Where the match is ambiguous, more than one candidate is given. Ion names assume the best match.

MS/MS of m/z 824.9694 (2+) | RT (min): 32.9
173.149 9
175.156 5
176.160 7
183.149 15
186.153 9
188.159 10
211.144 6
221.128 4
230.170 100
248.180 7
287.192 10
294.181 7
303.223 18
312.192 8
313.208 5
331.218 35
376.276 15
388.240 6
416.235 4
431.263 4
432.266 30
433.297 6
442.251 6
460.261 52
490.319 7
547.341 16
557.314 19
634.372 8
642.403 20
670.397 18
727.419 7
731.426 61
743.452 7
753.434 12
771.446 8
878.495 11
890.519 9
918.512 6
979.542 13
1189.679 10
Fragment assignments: internal PI-28 183.15, internal PI 211.14, tag ion 230.17, internal PIT-18 294.18, a1 303.22, internal PIT 312.19, b1 331.22, y1 376.28, a2 432.27, y2 433.30, b2-18 442.25, b2 460.26, y3 490.32, y4 547.34, b3 557.31, y5 634.37, a4 642.40, b4 670.40, y6 731.43, a5 743.45, b5-18 753.43, b5 771.45, y7 878.50, a6 890.52, b6 918.51, y8 979.54, y10 1189.68
Candidates: {"[+229.1629]-TEPITFPSGGGK[+229.1629]": "near certain, 99%"}
Modified residues: a TMT 6/10/11-plex tag on the N-terminus and a TMT 6/10/11-plex tag on K12; Chemical formula: C69[13C]8H123N15[15N]2O22; Calculated mass: 1647.9238 Da; Mass error: +0.3 ppm; Explained intensity: 86%; Backbone bonds with an ion: 11 of 11; Taxon: Rattus norvegicus; Precursor neutral mass: 1647.924 Da

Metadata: Material from Rattus norvegicus was analysed. The sample: material: whole brain. Enzymatic digestion was performed using trypsin. Mass spectrometer Orbitrap Fusion, fragmentation HCD.